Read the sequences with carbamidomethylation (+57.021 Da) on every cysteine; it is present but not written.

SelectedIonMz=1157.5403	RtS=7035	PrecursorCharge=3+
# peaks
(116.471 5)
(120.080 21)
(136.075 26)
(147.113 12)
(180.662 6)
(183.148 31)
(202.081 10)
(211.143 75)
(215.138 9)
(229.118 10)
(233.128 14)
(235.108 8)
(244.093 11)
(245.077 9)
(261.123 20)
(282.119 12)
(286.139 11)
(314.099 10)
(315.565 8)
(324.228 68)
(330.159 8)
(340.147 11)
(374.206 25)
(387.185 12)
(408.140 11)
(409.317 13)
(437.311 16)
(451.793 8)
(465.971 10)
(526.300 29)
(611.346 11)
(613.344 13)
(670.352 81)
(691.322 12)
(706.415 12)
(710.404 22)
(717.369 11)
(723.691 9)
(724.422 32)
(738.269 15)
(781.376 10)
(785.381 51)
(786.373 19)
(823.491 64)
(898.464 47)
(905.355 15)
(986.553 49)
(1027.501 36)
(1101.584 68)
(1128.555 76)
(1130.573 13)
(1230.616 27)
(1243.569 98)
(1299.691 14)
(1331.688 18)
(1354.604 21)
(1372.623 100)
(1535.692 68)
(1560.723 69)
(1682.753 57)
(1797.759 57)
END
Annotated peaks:
- 147.113: y1
- 526.300: y4
- 670.352: y6
- 785.381: y7
- 898.464: y8
- 1027.501: y9
- 1128.555: y10
- 1243.569: y11
- 1372.623: y12
- 1535.692: y13
- 1682.753: y14
- 1797.759: y15
- 211.143: b2
- 324.228: b3
- 437.311: b4
- 724.422: b7
- 823.491: b8
- 986.553: b9
- 1101.584: b10
- 1230.616: b11
- 1560.723: b14
- 1354.604: y12-H2O
- 706.415: b7-H2O
- 183.148: a2
- 409.317: a4
- 202.081: int. SN
- 229.118: int. EV
- 244.093: int. NE
- 245.077: int. DE
- 282.119: int. GSH
- 286.139: int. IN(+0.98)G
- 387.185: int. GTEV
- 408.140: int. YDE
- 120.080: immonium F
- 136.075: immonium Y
Call: LPIIGTEVYDESNEIDFYEDTEIN(+0.98)GSHIEK
Confidence in the match: very strong, 98%
Other possibilities: n/a
Chemical formula: C153H228N34O58; Precursor mass error: +1.6 ppm; Explained intensity: 81%; Cleavages seen: 21 of 29; Measured neutral mass: 3469.599 Da

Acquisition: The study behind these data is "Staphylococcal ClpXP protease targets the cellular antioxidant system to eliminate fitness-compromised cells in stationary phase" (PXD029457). Sample organism: Staphylococcus aureus. The proteins underwent trypsin digestion. Instrument for these spectra: Orbitrap Fusion Lumos.